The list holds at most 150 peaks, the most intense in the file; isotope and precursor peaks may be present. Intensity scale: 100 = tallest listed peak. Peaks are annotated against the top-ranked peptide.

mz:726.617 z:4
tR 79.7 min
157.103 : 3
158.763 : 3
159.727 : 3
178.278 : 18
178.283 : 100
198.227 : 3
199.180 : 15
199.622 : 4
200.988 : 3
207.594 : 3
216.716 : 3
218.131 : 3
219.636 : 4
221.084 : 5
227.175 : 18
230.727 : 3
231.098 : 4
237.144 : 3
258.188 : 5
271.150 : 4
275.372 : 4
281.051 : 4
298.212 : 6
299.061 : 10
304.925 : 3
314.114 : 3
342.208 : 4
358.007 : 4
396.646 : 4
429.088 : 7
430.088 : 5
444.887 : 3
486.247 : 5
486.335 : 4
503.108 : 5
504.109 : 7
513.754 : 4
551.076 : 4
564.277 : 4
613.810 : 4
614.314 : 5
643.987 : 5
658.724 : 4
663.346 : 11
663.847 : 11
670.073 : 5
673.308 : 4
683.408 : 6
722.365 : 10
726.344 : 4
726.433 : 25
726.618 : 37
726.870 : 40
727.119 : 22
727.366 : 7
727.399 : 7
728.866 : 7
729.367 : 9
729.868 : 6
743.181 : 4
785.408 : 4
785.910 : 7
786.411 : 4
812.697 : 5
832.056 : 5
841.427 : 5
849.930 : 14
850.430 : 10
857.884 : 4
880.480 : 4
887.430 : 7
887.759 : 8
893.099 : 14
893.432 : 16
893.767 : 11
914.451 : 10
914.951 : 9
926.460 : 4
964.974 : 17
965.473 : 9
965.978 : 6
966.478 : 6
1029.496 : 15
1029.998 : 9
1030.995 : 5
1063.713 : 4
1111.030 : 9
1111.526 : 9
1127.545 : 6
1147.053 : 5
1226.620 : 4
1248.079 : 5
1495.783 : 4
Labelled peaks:
ion	m/z
y8^2	513.754
y9	1127.545
y9^2	564.277
y10	1226.620
y10^2	613.810
y11^2	663.346
y12^2	728.866
y12^3	486.247
y13^2	785.408
y14^2	849.930
y15^2	914.451
y16^2	964.974
y17^2	1029.496
y18^2	1111.030
y23^3	893.099
y23^4	670.073
b2	227.175
b3	298.212
b7	683.408
a2	199.180
precursor-NH3^4	722.365
precursor^4	726.618
y10^2 isotope	614.314
y11^2 isotope	663.847
precursor^4 isotope	726.870
precursor^4 2nd isotope	727.119
precursor^4 3rd isotope	727.366
y12^2 isotope	729.367
y12^2 2nd isotope	729.868
y13^2 isotope	785.910
y13^2 2nd isotope	786.411
y14^2 isotope	850.430
y23^3 isotope	893.432
y23^3 2nd isotope	893.767
y15^2 isotope	914.951
y16^2 isotope	965.473
y16^2 2nd isotope	965.978
y16^2 3rd isotope	966.478
y17^2 isotope	1029.998
y18^2 isotope	1111.526
Sequence: LLALSNAYETEEIMVVTITHHFEDK
Certainty: 99%
Chemical formula: C130H203N31O42S
Calculated mass: 2902.4423 Da
Share of listed intensity explained: 53%
Bonds covered: 13 of 24
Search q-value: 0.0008
From protein: Uncharacterized protein YwcH (ywcH, P39606)
Organism: Bacillus subtilis
Observed mass: 2902.439 Da
Order not fixed by the main ion series: L4-A7, I18-K25

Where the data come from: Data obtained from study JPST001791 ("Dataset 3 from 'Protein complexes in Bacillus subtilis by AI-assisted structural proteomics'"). The biological source of the sample is Bacillus subtilis subsp. subtilis str. 168. In-cell crosslinking mass spectrometry with the cleavable crosslinker DSSO was used to map protein-protein interactions in Bacillus subtilis. For this dataset the soluble proteome of crosslinked cells was separated by protein size exclusion chromatography into pools, each digested, with crosslinked peptides enriched and fractionated by cation exchange and peptide size exclusion chromatography before LC-MS; results were used to validate AlphaFold-Multimer models. Conditions of this sample: strain: 168; material: cells, soluble proteome; treatment: in-cell crosslinking with DSSO; extract: crosslinked peptides enriched by cation exchange and size exclusion chromatography. The peptides result from digestion with trypsin. MS used: Orbitrap Fusion Lumos.